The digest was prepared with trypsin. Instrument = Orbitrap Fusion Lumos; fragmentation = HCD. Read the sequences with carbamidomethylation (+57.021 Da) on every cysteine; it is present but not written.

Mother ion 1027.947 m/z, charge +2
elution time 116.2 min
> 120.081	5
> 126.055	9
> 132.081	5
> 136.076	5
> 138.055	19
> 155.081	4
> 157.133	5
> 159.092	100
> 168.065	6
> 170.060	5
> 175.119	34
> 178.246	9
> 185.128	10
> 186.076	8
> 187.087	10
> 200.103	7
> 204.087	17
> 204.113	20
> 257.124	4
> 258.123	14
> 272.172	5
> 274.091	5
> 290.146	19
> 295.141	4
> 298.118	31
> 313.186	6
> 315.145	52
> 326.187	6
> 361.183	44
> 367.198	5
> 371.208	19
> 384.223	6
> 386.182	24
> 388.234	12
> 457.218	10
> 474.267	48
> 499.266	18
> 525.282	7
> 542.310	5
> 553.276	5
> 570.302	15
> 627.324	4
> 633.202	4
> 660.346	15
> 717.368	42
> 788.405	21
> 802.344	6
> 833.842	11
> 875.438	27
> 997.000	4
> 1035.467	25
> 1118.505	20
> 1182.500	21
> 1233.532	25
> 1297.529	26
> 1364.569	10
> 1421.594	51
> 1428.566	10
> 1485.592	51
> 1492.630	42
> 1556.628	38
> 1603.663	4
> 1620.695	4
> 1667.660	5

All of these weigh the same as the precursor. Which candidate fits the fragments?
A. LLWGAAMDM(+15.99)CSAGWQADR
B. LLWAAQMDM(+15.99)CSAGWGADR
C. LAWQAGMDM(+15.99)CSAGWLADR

Answer: C
Ion matches (b and y): 3 for A, 3 for B and 19 for C.

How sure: very strong, 99%
Fragment assignments: 159.092 (Imm-W), 315.145 (internal WQ), 1421.594 (y13-64), 1485.592 (y13), 474.267 (y4), 361.183 (y3), 717.368 (y6), 1492.630 (y14-64), 1556.628 (y14), 175.119 (y1), 875.438 (y8), 1297.529 (y11), 1233.532 (y11-64), 1035.467 (y9), 386.182 (internal AWQ), 1182.500 (y10), 788.405 (y7), 1118.505 (y10-64), 290.146 (y2), 371.208 (b3), 499.266 (b4), 570.302 (b5), 660.346 (y5), 258.123 (internal AW), 833.842 (y15-18^2+), 457.218 (internal AWQA), 1428.566 (y12), 1364.569 (y12-64), 185.128 (b2), 200.103 (internal QA), 1667.660 (y15-17), 157.133 (a2), 542.310 (a5), 553.276 (b5-17), 1620.695 (y15-64), 627.324 (b6), 257.124 (internal QAG)